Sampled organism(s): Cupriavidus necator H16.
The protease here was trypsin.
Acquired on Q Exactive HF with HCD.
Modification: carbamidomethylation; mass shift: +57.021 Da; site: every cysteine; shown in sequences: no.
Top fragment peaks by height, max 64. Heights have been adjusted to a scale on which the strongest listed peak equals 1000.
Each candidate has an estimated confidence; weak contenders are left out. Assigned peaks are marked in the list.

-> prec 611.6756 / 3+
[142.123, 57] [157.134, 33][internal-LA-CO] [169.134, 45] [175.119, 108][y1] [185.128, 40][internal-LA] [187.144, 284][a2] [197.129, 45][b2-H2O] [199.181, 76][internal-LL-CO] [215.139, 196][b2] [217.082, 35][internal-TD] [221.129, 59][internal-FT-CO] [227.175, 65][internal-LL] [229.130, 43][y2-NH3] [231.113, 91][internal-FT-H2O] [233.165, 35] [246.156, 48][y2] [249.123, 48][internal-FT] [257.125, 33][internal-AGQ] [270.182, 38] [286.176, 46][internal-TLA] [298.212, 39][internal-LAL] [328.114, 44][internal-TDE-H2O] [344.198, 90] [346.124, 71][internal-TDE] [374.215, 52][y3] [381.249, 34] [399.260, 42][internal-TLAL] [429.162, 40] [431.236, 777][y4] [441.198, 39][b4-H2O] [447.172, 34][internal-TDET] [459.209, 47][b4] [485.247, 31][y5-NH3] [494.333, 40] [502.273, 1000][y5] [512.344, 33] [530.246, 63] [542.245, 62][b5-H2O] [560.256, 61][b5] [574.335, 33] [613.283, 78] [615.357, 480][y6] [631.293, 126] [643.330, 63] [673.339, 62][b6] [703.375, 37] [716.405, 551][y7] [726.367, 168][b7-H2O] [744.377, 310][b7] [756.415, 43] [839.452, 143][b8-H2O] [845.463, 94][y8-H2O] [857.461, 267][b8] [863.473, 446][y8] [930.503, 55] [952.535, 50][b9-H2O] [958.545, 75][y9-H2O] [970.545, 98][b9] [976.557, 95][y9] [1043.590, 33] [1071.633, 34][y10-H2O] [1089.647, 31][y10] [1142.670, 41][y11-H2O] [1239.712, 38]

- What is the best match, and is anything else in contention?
  ITDETLALLFTLAGQAR (secure)

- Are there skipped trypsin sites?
  None present.